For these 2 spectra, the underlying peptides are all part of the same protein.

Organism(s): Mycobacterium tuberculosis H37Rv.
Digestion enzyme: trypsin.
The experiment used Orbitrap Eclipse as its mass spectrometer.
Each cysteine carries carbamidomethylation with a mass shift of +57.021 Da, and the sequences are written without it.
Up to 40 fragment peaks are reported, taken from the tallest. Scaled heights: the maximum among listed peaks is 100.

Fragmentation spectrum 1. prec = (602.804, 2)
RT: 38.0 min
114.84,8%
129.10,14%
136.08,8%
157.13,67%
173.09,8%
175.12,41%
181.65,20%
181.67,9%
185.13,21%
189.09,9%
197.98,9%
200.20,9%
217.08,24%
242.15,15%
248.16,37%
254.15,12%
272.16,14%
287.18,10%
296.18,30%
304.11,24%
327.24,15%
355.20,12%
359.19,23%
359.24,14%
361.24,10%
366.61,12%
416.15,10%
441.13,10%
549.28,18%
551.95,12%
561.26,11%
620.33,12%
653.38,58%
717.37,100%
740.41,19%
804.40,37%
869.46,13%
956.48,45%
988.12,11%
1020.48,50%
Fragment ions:
175.12,y1
549.28,y5
620.33,y6
717.37,y7
359.19,y7^2
804.40,y8
1020.48,y10
185.13,b2
272.16,b3
653.38,y7-64
740.41,y8-64
956.48,y10-64
254.15,b3-18
157.13,a2
189.09,int(SE-28)
217.08,int(SE)
304.11,int(SES)
Interpretation: AISESPAAGM(ox)VR (near certain, 99%)

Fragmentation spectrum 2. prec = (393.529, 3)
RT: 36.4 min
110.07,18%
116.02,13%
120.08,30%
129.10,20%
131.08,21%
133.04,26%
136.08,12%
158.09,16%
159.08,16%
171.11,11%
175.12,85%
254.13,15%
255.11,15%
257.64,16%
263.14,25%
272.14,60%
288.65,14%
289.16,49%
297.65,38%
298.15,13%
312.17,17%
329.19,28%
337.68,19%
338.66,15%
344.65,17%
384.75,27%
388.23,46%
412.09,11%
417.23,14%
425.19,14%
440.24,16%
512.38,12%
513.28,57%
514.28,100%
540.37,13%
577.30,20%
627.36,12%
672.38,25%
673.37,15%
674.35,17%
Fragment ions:
175.12,y1
440.24,y3
577.30,y4
674.35,y5
337.68,y5^2
158.09,y1-17
110.07,imm. H
120.08,imm. F
Interpretation: IEFDPHQHR (near certain, 99%)

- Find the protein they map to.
  Carboxylic ester hydrolase (lipT, O53488).

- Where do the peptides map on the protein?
  AISESPAAGMVR (226-237), IEFDPHQHR (492-500).

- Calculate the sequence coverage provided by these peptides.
  21 of 511 residues, which is 4%.